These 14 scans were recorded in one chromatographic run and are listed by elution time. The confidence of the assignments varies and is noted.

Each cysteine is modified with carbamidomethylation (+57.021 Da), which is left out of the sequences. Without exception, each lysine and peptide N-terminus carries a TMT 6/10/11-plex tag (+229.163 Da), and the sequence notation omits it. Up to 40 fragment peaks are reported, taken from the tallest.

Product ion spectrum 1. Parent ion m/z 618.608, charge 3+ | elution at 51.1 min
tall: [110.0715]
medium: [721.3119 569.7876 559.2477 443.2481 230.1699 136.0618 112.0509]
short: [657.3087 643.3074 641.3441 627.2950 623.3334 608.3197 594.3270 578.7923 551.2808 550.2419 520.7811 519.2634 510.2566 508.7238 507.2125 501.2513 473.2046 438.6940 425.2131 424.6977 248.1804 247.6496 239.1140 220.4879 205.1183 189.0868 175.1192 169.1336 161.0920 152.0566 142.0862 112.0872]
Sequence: GSS[+79.9663]PTHS[+79.9663]ATPVHTSV
ID confidence: 65%
Next best: GS[+79.9663]SPTHS[+79.9663]ATPVHTSV (10%); GSSPT[+79.9663]HS[+79.9663]ATPVHTSV (5%); GSS[+79.9663]PTHSAT[+79.9663]PVHTSV (5%)
Same sequence; the site is what is uncertain.
From protein: Phosphatidylinositol-3-phosphate phosphatase MTMR1 (Mtmr1, Q9Z2C4)
Peak labels under the best match: 110.0715 = H immonium; 161.0920 = int TS-28; 189.0868 = int TS; 205.1183 = y2; 230.1699 = whole tag; 239.1140 = int TH; 425.2131 = y4-18; 438.6940 = b6^2; 443.2481 = b3-98; 473.2046 = b7-98^2; 508.7238 = b8-98^2; 559.2477 = b9-98^2; 608.3197 = y12-98^2; 641.3441 = b5-98; 657.3087 = y12^2; 721.3119 = b5-18

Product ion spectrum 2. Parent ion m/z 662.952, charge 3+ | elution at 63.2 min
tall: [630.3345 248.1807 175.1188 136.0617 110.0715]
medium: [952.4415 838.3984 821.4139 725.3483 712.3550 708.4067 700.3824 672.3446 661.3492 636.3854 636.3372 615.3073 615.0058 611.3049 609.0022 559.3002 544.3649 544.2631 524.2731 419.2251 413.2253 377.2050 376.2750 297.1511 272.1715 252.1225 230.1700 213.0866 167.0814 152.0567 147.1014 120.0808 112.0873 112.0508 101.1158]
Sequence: M[+15.9949]FSNPDNGS[+79.9663]PAMTHR
ID confidence: 99%
Theoretical neutral mass: 1985.8328 Da
From protein: Electrogenic sodium bicarbonate cotransporter 1 (Slc4a4, O88343)
Peak labels: 110.0715 = H immonium; 112.0873 = R-17 immonium; 120.0808 = F immonium; 175.1188 = y1; 230.1700 = whole tag; 377.2050 = b1; 413.2253 = y3; 524.2731 = b2; 544.2631 = y4; 611.3049 = b3; 615.3073 = y5; 661.3492 = b4-64; 712.3550 = y6; 725.3483 = b4; 838.3984 = y8-98; 952.4415 = y9-98

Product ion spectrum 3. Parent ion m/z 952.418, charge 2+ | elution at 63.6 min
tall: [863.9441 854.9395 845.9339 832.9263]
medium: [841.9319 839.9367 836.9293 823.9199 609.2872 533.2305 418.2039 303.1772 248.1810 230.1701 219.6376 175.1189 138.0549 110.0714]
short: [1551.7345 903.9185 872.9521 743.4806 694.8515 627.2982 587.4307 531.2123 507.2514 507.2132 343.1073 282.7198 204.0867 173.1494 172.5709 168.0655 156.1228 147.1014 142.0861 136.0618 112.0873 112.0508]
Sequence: KS[+79.9663]STS[+79.9663]FDDDAGR
ID confidence: 30%
Next best: KSS[+79.9663]TS[+79.9663]FDDDAGR (30%); KS[+79.9663]ST[+79.9663]SFDDDAGR (10%); KSS[+79.9663]T[+79.9663]SFDDDAGR (10%)
Same sequence; the site is what is uncertain.
Peak labels under the best match: 112.0873 = R-17 immonium; 175.1189 = y1; 230.1701 = whole tag; 303.1772 = y3; 418.2039 = y4; 533.2305 = y5; 587.4307 = b1; 743.4806 = b3-98

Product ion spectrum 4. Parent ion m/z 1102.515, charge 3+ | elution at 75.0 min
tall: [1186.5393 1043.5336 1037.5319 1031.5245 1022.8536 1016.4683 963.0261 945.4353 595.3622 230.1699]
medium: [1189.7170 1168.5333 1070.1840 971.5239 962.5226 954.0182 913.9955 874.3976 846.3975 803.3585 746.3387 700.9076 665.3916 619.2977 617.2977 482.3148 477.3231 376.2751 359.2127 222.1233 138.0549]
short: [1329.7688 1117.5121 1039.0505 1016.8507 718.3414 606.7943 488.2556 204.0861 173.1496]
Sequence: EEEEGAAATS[+79.9663]PPAEEAAS[+79.9663]PEKETK
ID confidence: 98%
Theoretical neutral mass: 3304.5245 Da
From protein: Neurofilament heavy polypeptide (Nefh, P19246)
Peak labels: 230.1699 = whole tag; 359.2127 = b1; 376.2751 = y1; 477.3231 = y2; 482.3148 = y4^2; 488.2556 = b2; 595.3622 = y6^2; 617.2977 = b3; 665.3916 = y8-98^2; 700.9076 = y9-98^2; 718.3414 = a4; 746.3387 = b4; 803.3585 = b5; 846.3975 = a6; 874.3976 = b6; 913.9955 = y13-98^2; 945.4353 = b7; 962.5226 = y14-98^2; 963.0261 = y14-98^2 iso1; 1016.4683 = b8; 1117.5121 = b9; 1186.5393 = b10-98; 1189.7170 = y6; 1329.7688 = y8-98

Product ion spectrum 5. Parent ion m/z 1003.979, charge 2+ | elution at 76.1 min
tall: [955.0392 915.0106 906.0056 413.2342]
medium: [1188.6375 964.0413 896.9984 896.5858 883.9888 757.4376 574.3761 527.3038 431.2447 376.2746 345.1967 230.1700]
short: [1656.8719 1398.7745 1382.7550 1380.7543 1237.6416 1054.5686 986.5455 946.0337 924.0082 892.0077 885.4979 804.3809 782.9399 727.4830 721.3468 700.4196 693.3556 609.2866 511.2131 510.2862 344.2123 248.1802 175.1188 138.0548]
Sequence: GGS[+79.9663]PLTTTQGGS[+79.9663]PTK
ID confidence: 99%
Theoretical neutral mass: 2005.9528 Da
From protein: Catenin delta-2 (Ctnnd2, O35927)
Peak labels: 230.1700 = whole tag; 344.2123 = b2; 376.2746 = y1; 413.2342 = b3-98; 510.2862 = b4-98; 511.2131 = b3; 574.3761 = y3; 693.3556 = a5; 700.4196 = y5-98; 721.3468 = b5; 757.4376 = y6-98; 804.3809 = b6-18; 885.4979 = y7-98; 986.5455 = y8-98; 1054.5686 = b9-98; 1188.6375 = y10-98; 1398.7745 = y12-98

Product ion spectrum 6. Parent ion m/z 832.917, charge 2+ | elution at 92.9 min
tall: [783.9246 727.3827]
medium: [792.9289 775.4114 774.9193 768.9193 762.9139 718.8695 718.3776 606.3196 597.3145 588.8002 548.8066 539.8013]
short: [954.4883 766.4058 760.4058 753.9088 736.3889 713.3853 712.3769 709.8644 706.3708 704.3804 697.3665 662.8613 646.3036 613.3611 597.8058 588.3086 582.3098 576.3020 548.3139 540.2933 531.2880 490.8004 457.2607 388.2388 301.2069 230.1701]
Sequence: ASS[+79.9663]RPRPDDLEI
ID confidence: 90%
Next best: AS[+79.9663]SRPRPDDLEI (5%)
Same sequence; the site is what is uncertain.
Theoretical neutral mass: 1663.8134 Da
From protein: Gap junction alpha-1 protein (Gja1, P23242)
Peak labels under the best match: 230.1701 = whole tag; 301.2069 = b1; 388.2388 = b2; 457.2607 = b3-98; 539.8013 = b8-98^2; 597.3145 = b9-98^2; 613.3611 = b4-98; 646.3036 = b9^2; 718.3776 = b11-98^2; 783.9246 = precursor-98^2; 954.4883 = y8

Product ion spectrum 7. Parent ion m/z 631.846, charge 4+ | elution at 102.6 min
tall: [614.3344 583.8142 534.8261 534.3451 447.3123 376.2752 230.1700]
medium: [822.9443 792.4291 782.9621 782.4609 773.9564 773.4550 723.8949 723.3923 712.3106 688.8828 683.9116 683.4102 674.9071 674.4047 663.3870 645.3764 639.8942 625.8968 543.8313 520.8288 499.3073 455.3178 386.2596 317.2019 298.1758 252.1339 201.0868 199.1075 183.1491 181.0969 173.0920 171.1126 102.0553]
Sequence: SLS[+79.9663]DPKPLSPTAEESAK
ID confidence: 95%
Theoretical neutral mass: 2523.3442 Da
From protein: Protein bassoon (Bsn, O88737)
Peak labels: 102.0553 = E immonium; 171.1126 = int PT-28; 173.0920 = int TA; 181.0969 = int PT-18; 199.1075 = int PT; 201.0868 = int AE; 230.1700 = whole tag; 298.1758 = int PLS; 317.2019 = b1; 376.2752 = y1; 447.3123 = y2; 455.3178 = int PK; 499.3073 = b3-98; 534.3451 = y3; 534.8261 = b6-98^2; 583.8142 = b6^2; 614.3344 = b4-98; 639.8942 = b8-98^2; 645.3764 = y4-18; 663.3870 = y4; 683.4102 = b9-98^2; 683.9116 = b9-98^2 iso1; 688.8828 = b8^2; 712.3106 = b4; 723.3923 = b9-18^2; 723.8949 = b9-18^2 iso1; 782.4609 = b11-98^2; 782.9621 = b11-98^2 iso1; 792.4291 = y5

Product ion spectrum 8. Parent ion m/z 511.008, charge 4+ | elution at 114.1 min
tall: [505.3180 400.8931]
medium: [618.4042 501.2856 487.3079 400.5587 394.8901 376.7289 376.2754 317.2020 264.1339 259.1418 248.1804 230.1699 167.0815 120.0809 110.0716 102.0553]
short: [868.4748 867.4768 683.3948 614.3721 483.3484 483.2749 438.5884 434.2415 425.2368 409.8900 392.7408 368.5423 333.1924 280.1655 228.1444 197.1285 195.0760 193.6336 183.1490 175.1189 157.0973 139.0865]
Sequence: SPSLS[+79.9663]PSPPS[+79.9663]PIEK
ID confidence: 80%
Next best: SPSLSPS[+79.9663]PPS[+79.9663]PIEK (20%)
Same sequence; the site is what is uncertain.
From protein: Microtubule-associated protein 1B (Map1b, P14873)
Peak labels under the best match: 102.0553 = E immonium; 230.1699 = whole tag; 317.2020 = b1; 376.2754 = y1; 392.7408 = y5-98^2; 483.2749 = b3-18; 487.3079 = y2-18; 501.2856 = b3; 505.3180 = y2; 614.3721 = b4; 618.4042 = y3; 683.3948 = b5-98; 867.4768 = b7-98

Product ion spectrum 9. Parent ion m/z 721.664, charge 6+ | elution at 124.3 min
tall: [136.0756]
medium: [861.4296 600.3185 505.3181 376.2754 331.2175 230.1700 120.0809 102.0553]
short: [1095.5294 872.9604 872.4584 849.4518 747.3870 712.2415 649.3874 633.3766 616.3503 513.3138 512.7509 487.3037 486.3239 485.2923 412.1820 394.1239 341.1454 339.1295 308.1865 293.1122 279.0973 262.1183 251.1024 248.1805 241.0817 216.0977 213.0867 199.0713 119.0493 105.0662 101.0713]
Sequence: TPGDFNYAYQKPENAAGS[+79.9663]PDEEDYDYESQEK
ID confidence: 65%
Next best: TPGDFNYAYQKPENAAGSPDEEDYDY[+79.9663]ESQEK (10%); TPGDFNYAYQKPENAAGSPDEEDY[+79.9663]DYESQEK (10%)
Same sequence; the site is what is uncertain.
From protein: Microtubule-associated protein 1B (Map1b, P14873)
Peak labels under the best match: 101.0713 = Q immonium; 102.0553 = E immonium; 120.0809 = F immonium; 136.0756 = Y immonium; 213.0867 = int PD; 216.0977 = int SQ; 230.1700 = whole tag; 251.1024 = int DY-28; 262.1183 = int FN; 279.0973 = int DY; 293.1122 = int YE; 308.1865 = y3-18^2; 331.2175 = b1; 341.1454 = int PEN; 376.2754 = y1; 394.1239 = int DYD; 412.1820 = int PENA; 485.2923 = b3; 486.3239 = int QK; 487.3037 = y2-18; 505.3181 = y2; 600.3185 = b4; 616.3503 = y3-17; 633.3766 = y3; 649.3874 = int YQK; 747.3870 = b5; 849.4518 = y5; 861.4296 = b6; 872.4584 = b11^2; 872.9604 = b11^2 iso1; 1095.5294 = b8

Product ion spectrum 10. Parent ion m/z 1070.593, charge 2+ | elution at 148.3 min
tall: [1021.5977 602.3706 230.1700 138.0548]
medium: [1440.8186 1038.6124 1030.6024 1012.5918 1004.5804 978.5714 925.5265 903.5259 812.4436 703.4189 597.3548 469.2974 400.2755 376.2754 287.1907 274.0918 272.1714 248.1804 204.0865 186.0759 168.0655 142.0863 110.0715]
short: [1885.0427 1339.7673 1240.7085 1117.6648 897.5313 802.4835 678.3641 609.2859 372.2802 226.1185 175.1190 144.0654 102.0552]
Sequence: GIS[+79.9663]QTNLITTVTPEK
ID confidence: 95%
Next best: GISQT[+79.9663]NLITTVTPEK (5%)
Same sequence; the site is what is uncertain.
Theoretical neutral mass: 2139.1594 Da
Peak labels under the best match: 102.0552 = E immonium; 230.1700 = whole tag; 287.1907 = b1; 372.2802 = a2; 376.2754 = y1; 400.2755 = b2; 469.2974 = b3-98; 597.3548 = b4-98; 602.3706 = y3; 703.4189 = y4; 802.4835 = y5; 812.4436 = b6-98; 903.5259 = y6; 925.5265 = b7-98; 1004.5804 = y7; 1021.5977 = precursor-98^2; 1038.6124 = b8-98; 1117.6648 = y8; 1240.7085 = b10-98; 1339.7673 = b11-98; 1440.8186 = b12-98

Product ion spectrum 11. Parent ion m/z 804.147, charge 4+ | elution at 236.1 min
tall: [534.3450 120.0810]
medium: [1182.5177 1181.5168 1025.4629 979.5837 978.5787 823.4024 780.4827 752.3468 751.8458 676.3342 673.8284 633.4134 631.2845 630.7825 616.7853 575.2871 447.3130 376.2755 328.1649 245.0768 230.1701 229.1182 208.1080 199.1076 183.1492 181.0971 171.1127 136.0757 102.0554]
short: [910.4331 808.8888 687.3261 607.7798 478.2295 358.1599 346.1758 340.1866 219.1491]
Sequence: ESETFSDSS[+79.9663]PIEIIDEFPTFVSAK
ID confidence: 80%
Next best: ESETFSDS[+79.9663]SPIEIIDEFPTFVSAK (20%)
Same sequence; the site is what is uncertain.
From protein: Reticulon-4 (Rtn4, Q99P72)
Peak labels under the best match: 102.0554 = E immonium; 120.0810 = F immonium; 171.1127 = int PT-28; 181.0971 = int PT-18; 199.1076 = int PT; 229.1182 = int ID; 230.1701 = whole tag; 245.0768 = int DE; 328.1649 = int FPT-18; 340.1866 = int PIE; 346.1758 = int FPT; 358.1599 = int IDE; 376.2755 = y1; 447.3130 = y2; 534.3450 = y3; 575.2871 = b3; 633.4134 = y4; 676.3342 = b4; 780.4827 = y5; 823.4024 = b5; 910.4331 = b6; 978.5787 = y7; 979.5837 = y7 iso1; 1025.4629 = b7; 1181.5168 = b9-98

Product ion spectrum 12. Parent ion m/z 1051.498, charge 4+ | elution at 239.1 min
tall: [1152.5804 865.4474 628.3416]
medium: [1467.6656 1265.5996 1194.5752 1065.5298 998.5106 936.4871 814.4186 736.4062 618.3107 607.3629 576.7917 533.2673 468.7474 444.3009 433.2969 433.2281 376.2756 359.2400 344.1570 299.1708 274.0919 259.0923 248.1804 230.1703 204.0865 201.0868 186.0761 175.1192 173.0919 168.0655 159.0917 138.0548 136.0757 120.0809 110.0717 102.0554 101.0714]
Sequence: TLYEEAEEASDISQQVANLAIS[+79.9663]PTT[+79.9663]PGPSWPGDALR
ID confidence: 65%
Next best: TLYEEAEEASDIS[+79.9663]QQVANLAISPTT[+79.9663]PGPSWPGDALR (15%)
Same sequence; the site is what is uncertain.
Peak labels under the best match: 101.0714 = Q immonium; 102.0554 = E immonium; 136.0757 = Y immonium; 159.0917 = W immonium; 173.0919 = int EA-28; 175.1192 = y1; 201.0868 = int EA; 230.1703 = whole tag; 259.0923 = int EE; 299.1708 = int QVA; 344.1570 = int SQQ; 359.2400 = y3; 444.3009 = b2; 576.7917 = y11^2; 607.3629 = b3; 618.3107 = y12-98^2; 628.3416 = y6; 736.4062 = b4; 814.4186 = y7; 865.4474 = b5; 936.4871 = b6; 998.5106 = y9; 1065.5298 = b7; 1152.5804 = y11; 1194.5752 = b8; 1265.5996 = b9; 1467.6656 = b11

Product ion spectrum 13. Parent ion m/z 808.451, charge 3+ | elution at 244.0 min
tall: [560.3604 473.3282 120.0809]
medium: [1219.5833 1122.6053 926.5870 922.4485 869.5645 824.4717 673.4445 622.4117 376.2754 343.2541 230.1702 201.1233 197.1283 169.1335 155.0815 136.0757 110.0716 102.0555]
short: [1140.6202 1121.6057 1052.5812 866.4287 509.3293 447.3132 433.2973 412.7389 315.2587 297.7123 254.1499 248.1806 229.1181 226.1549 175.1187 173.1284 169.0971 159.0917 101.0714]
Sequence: LPS[+79.9663]ISDLDSIFGPVLSPK
ID confidence: 85%
Next best: LPSIS[+79.9663]DLDSIFGPVLSPK (15%)
Same sequence; the site is what is uncertain.
Theoretical neutral mass: 2422.3166 Da
From protein: SH3-containing GRB2-like protein 3-interacting protein 1 (Sgip1, Q8VD37)
Peak labels under the best match: 120.0809 = F immonium; 155.0815 = int GP; 169.1335 = int PV-28; 173.1284 = int IS-28; 197.1283 = int PV; 201.1233 = int IS; 229.1181 = int DL; 230.1702 = whole tag; 254.1499 = int GPV; 315.2587 = a1; 343.2541 = b1; 376.2754 = y1; 473.3282 = y2; 509.3293 = b3-98; 560.3604 = y3; 622.4117 = b4-98; 673.4445 = y4; 824.4717 = b6-98; 869.5645 = y6; 922.4485 = b6; 926.5870 = y7; 1052.5812 = b8-98; 1219.5833 = b9-18

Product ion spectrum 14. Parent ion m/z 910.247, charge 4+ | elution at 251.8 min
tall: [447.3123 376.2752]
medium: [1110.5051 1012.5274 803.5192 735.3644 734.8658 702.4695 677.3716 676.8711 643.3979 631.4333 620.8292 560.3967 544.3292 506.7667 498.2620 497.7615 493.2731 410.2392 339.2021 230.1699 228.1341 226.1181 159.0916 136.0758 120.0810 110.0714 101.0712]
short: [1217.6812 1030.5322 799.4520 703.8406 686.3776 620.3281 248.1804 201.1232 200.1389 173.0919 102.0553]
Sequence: LSNVS[+79.9663]SSGSINLLESPQLATLAEDVTAALAK
ID confidence: 30%
Next best: LSNVSS[+79.9663]SGSINLLESPQLATLAEDVTAALAK (30%); LSNVSSS[+79.9663]GSINLLESPQLATLAEDVTAALAK (25%)
Same sequence; the site is what is uncertain.
From protein: Microtubule-associated protein 2 (Map2, P20357)
Peak labels under the best match: 101.0712 = Q immonium; 102.0553 = E immonium; 173.0919 = int AT; 200.1389 = int IN-28; 201.1232 = int SI; 226.1181 = int PQ; 228.1341 = int IN; 230.1699 = whole tag; 339.2021 = int PQL; 376.2752 = y1; 410.2392 = int PQLA; 447.3123 = y2; 544.3292 = b3; 560.3967 = y3; 631.4333 = y4; 643.3979 = b4; 702.4695 = y5; 799.4520 = b6-98; 803.5192 = y6; 1030.5322 = b9-98; 1110.5051 = b9-18

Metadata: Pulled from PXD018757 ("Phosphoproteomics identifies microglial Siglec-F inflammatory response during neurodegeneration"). organism=Mus musculus. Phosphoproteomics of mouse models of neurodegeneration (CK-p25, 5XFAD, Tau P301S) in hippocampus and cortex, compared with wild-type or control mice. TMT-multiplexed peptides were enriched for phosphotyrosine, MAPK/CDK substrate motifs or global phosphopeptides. Protein cleavage by trypsin. Fragment ions were generated by HCD.